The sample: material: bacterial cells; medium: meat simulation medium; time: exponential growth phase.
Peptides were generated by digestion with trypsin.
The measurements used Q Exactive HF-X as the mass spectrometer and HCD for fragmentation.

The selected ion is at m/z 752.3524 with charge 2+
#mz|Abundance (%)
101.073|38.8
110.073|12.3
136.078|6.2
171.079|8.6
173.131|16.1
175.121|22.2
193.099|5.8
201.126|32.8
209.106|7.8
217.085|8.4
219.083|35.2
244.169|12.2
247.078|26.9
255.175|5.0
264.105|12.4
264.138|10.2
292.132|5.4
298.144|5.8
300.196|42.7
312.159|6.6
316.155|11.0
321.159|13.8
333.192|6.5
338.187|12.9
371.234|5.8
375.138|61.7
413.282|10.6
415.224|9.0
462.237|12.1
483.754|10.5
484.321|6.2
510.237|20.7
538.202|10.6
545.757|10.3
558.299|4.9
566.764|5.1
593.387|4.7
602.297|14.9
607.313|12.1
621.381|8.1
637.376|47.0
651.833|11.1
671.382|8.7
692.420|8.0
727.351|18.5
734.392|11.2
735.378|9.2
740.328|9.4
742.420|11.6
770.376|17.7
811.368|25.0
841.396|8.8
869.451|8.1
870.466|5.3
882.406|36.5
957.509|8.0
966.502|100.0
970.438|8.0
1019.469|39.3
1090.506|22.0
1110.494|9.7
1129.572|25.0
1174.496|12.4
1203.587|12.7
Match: DMQYPVYSNTTGK 99%
Modifications: none
Elemental formula: C65H98N16O23S
Theoretical neutral mass: 1502.6711 Da
Matched intensity: 34%
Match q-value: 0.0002
Protein: Malonyl CoA-acyl carrier protein transacylase (C122C_0884, A0A9Q3SWZ6)
Protein positions: 220-232
Protein's organism: Leuconostoc gasicomitatum
Fragment assignments:
y9: 966.50
b3: 375.14
Imm-Q: 101.07
a2: 219.08
b2: 247.08
y10: 1129.57
y7: 770.38
y6: 607.31
b4: 538.20
y9^2: 483.75
y8: 869.45
Imm-Y: 136.08
Likely also present: DTIGM[Oxidation]ENPYEYR (2+, m/z 752.33): y1 175.12, b2 217.09, y2 338.19, y5 727.35, y6 841.40, y7 970.44, y9 1174.50